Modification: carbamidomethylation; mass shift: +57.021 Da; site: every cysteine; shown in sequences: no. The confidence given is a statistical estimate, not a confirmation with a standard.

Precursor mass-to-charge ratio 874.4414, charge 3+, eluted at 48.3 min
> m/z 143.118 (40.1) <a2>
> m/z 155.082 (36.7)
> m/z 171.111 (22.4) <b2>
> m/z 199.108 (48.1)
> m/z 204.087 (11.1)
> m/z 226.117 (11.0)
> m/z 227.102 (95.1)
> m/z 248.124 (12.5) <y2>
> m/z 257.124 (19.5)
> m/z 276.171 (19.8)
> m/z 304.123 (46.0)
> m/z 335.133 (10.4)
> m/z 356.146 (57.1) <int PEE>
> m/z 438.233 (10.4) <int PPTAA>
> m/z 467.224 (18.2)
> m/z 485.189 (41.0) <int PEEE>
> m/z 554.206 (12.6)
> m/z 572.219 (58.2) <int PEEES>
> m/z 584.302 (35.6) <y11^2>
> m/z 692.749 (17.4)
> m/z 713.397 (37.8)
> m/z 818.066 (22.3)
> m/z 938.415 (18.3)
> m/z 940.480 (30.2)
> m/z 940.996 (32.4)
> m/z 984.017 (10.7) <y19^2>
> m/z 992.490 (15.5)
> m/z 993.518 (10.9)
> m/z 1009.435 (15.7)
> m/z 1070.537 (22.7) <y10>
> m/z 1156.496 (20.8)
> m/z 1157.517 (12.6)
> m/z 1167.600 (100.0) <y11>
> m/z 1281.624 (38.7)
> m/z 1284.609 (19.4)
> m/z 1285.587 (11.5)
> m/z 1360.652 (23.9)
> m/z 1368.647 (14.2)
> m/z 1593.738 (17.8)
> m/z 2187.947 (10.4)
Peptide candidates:
1. AVPEEESPPTAAFKPPPSLGNKETQ	weak, 60%
Neutral mass: 2620.302 Da

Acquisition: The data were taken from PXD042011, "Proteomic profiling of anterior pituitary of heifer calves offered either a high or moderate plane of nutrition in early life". The sample was sourced from Bos taurus. Experimental condition: material: anterior pituitary; time: 21 weeks of age. Proteins were cut into peptides with trypsin. MS2 spectra: HCD, acquired on Q Exactive HF.